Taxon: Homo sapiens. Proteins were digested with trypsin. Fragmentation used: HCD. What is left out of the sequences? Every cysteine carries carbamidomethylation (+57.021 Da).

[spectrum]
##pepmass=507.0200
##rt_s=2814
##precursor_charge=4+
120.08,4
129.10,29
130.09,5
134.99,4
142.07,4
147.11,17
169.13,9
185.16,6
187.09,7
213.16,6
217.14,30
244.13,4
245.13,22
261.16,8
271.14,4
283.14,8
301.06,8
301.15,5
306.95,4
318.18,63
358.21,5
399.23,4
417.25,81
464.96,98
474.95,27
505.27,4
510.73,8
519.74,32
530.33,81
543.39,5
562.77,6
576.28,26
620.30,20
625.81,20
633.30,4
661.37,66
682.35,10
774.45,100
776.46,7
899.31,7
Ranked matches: {"ELRDHADSNIVIMLVGNK picked at isotope +1": "90%"}
Mods: none
Molecular formula: C86H146N26O28S
Calculated mass: 2023.0521 Da
Bonds covered: 10 of 17
Precursor neutral mass: 2024.051 Da (M+1 peak)
Residues whose order the peaks leave open: E1-R3, D4-N9
Marked peaks: {"y1-H2O": 129.10, "y1-NH3": 130.09, "y1": 147.11, "internal IV-CO": 185.16, "internal IV": 213.16, "internal IM-CO": 217.14, "y2-NH3": 244.13, "internal IM": 245.13, "y2": 261.16, "internal VGN": 271.14, "y3-NH3": 301.15, "y3": 318.18, "internal IML": 358.21, "b3": 399.23, "y4": 417.25, "b9-H2O^2": 510.73, "b9^2": 519.74, "y5": 530.33, "b10^2": 576.28, "b11^2": 625.81, "y6": 661.37, "b12^2": 682.35, "y7": 774.45}